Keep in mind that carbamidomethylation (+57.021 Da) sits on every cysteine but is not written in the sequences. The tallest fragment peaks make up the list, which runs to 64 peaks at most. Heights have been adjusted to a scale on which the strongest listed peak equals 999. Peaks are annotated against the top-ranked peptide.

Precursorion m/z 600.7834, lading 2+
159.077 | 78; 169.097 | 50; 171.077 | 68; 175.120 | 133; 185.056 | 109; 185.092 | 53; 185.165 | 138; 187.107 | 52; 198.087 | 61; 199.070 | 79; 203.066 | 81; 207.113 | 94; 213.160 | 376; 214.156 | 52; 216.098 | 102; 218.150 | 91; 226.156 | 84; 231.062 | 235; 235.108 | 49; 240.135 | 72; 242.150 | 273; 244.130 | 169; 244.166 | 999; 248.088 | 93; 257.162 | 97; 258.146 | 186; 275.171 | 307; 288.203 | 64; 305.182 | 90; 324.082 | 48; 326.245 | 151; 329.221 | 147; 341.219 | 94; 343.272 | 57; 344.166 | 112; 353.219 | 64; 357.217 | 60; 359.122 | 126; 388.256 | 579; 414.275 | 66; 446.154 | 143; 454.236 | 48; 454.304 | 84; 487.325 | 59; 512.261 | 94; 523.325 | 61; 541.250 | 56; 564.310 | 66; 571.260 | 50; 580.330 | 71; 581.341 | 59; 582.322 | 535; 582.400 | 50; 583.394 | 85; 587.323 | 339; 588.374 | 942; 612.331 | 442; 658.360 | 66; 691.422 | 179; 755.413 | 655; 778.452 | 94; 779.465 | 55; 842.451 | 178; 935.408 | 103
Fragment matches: 244.166: y2 +PK | 587.323: y5 +PVM(ox) | 658.360: y6 +A | 755.413: y7 +P | 842.451: y8 +S | 231.062: b2 +DD | 359.122: b3 +Q | 446.154: b4 +S | 226.156: y2-H2O | 523.325: y5-CH4SO | 778.452: y8-CH4SO | 203.066: a2 | 344.166: int. PVM(ox)
Matches:
* DDQSPAPVM(ox)PK (high)
Mods: oxidation on M9
Formula: C50H81N13O19S
Mass error: +2.5 ppm
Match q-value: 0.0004
Residues the ladder does not order: P7-M9, P10-K11

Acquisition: The sample analysed here came from Nicotiana benthamiana. The sample: material: leaf; treatment: biotin labelling; time: 2 h; extract: streptavidin enrichment of biotinylated proteins. The proteins underwent trypsin digestion. Data were collected with HCD fragmentation on Q Exactive.